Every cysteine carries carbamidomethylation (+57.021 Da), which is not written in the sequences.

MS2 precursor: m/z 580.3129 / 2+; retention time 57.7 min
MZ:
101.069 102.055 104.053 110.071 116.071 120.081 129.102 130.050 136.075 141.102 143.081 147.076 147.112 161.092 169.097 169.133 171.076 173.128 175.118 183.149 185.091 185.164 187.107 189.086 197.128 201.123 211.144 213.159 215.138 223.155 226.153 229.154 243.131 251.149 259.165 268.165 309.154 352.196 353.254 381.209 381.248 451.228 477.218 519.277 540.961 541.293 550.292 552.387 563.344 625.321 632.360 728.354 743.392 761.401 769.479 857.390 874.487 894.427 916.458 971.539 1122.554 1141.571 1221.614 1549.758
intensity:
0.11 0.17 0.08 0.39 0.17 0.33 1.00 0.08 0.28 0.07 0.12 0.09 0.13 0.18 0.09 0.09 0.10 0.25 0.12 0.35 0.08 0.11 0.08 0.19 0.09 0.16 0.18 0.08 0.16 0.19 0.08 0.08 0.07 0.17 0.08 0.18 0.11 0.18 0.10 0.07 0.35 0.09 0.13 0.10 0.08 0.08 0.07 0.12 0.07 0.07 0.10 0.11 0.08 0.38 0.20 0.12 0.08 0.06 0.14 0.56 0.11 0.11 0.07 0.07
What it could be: {"TSPIELGDISK": "99%"}
PTMs: none
Theoretical neutral mass: 1158.6132 Da
Mass error: -1.7 ppm
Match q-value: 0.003
Peaks accounted for:
102.055: immonium E
129.102: y1-H2O+
147.112: y1+
161.092: a2+
171.076: b2-H2O+
189.086: b2+
381.209: y7++
519.277: y5+
632.360: y6+
743.392: y7-H2O+
761.401: y7+
874.487: y8+
971.539: y9+

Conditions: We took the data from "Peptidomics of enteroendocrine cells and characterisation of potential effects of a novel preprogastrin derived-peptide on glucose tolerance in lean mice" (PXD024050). The sample was obtained from Mus musculus. Note that the peptides were measured with no protease digestion. The peptides were measured on Q Exactive.